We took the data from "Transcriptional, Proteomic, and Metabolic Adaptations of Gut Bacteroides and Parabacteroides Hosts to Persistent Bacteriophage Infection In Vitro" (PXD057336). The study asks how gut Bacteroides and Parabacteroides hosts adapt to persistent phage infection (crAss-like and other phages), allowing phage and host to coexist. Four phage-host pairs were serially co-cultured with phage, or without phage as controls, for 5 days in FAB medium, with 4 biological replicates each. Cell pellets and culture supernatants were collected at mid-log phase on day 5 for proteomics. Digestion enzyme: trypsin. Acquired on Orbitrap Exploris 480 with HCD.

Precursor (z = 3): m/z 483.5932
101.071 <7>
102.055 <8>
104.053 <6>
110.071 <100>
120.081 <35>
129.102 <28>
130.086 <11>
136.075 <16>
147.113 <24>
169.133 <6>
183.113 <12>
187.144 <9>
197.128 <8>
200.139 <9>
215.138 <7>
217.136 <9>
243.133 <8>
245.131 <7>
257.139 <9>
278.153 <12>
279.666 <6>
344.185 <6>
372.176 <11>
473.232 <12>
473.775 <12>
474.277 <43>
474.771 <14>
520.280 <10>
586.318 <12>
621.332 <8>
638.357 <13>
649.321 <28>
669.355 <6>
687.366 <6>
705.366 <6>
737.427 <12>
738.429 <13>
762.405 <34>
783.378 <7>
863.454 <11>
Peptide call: TKENLTLEELMK
Assignment confidence: 99%
Formula: C62H109N15O22S
Monoisotopic mass: 1447.7592 Da
Precursor mass error: -1.0 ppm
Bond coverage: 7 of 11
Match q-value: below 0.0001
Observed mass: 1447.758 Da
Labelled peaks:
imm. E	102.06
imm. M	104.05
y_1-H2O	129.10
y_1-NH3	130.09
y_1	147.11
y_2	278.15
b_6²⁺	344.19
internal LEE	372.18
b_4	473.23
y_4	520.28
b_5	586.32
y_5	649.32
b_6-H2O	669.36
b_6	687.37
y_6	762.41
y_7	863.45